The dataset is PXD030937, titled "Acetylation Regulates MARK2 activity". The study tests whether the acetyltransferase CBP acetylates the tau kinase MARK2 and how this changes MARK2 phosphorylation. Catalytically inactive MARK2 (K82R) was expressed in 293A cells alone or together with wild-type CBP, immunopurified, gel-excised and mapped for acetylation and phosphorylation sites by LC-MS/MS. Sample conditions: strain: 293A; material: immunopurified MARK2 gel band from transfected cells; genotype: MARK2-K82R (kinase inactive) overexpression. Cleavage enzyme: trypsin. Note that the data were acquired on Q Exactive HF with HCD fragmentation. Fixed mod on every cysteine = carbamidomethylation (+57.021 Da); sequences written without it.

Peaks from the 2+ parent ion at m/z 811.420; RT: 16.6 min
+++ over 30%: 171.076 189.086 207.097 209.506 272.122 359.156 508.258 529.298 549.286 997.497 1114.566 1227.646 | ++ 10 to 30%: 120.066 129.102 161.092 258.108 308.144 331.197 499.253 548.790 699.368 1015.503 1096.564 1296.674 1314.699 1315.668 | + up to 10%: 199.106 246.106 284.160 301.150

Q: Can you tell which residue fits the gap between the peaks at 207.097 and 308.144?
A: The difference is 101.047, which corresponds to threonine (T), residue mass 101.048.

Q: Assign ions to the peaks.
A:
y1: 120.066
y2: 207.097
y3: 308.144
y5: 508.258
b3: 331.197
b5: 529.298
b10: 1015.503
b11: 1114.566
b12: 1227.646
b13: 1314.699
y2-H2O: 189.086
b10-H2O: 997.497
b10-H2O²⁺: 499.253
b11-H2O: 1096.564
b11-H2O²⁺: 548.790
b11-NH3²⁺: 549.286
b13-H2O: 1296.674
b14-H2O²⁺: 699.368
internal TP: 199.106
internal NSV: 301.150

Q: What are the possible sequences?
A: KTTPTPSTNSVLSTST (0.99)

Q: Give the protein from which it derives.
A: Serine/threonine-protein kinase MARK2 (MARK2, Q7KZI7), residues 465 to 480.

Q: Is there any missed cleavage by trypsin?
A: Yes, 1; the enzyme did not cut after K1.